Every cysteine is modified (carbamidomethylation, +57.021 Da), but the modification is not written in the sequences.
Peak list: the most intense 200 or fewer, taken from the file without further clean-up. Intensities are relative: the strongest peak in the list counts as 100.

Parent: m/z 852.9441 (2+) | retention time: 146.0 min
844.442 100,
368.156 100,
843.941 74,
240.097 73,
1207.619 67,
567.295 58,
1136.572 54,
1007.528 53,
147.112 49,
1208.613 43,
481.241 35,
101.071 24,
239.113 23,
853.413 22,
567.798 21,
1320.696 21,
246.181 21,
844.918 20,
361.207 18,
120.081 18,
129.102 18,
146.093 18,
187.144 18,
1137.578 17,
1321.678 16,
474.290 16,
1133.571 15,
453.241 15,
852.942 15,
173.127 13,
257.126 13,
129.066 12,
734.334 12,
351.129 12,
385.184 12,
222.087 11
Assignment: QQQLAEYQELLDVK [0.99]
Modifications: none; Elemental formula: C75H121N19O26; Theoretical neutral mass: 1703.8730 Da; Taxon: Homo sapiens; Precursor neutral mass: 1703.874 Da; Residues the ladder does not order: Y7-L10
Peaks accounted for: a1 (101.071); y1-H2O (129.102); y1 (147.112); b2-H2O (239.113); b2-NH3 (240.097); y2 (246.181); b2 (257.126); y3 (361.207); b3-NH3 (368.156); b3 (385.184); y4 (474.290); b4-NH3 (481.241); p-H2O++ (843.941); p-NH3++ (844.442); p++ (852.942); y8 (1007.528); y9 (1136.572); y9 M+1 (1137.578); y10 (1207.619); y10 M+1 (1208.613); y11 (1320.696)

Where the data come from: organism=Homo sapiens. Sample conditions: method: Q Exactive, LC-MS/MS. MS/MS fragmentation: HCD.